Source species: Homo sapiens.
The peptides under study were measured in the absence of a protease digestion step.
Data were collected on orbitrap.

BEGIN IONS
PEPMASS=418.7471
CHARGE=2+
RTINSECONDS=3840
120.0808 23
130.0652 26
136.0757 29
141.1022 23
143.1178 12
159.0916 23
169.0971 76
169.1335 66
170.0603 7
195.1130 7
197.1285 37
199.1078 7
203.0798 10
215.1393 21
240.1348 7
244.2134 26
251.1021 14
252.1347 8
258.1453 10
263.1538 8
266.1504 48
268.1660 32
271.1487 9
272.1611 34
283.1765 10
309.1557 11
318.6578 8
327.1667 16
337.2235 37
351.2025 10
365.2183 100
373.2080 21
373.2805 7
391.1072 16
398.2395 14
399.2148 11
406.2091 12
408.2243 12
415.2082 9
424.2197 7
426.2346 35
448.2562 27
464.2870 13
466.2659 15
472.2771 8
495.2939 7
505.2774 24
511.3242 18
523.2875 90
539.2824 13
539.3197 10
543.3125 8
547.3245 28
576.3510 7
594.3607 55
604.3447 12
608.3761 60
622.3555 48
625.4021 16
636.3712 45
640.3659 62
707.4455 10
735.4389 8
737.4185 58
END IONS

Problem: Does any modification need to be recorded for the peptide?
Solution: No, there is none to report.

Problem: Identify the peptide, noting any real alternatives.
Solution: VPPAVPGVT
Assignment confidence: 0.95

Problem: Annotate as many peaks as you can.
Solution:
* 169.1335 = a_2
* 197.1285 = b_2
* 258.1453 = y_3-H2O
* 266.1504 = internal-PPA
* 268.1660 = internal-PAV
* 337.2235 = a_4
* 365.2183 = b_4
* 373.2080 = y_4
* 464.2870 = b_5
* 472.2771 = y_5
* 543.3125 = y_6
* 622.3555 = y_7-H2O
* 640.3659 = y_7
* 737.4185 = y_8

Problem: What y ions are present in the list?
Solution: y4, y5, y6, y7 and y8.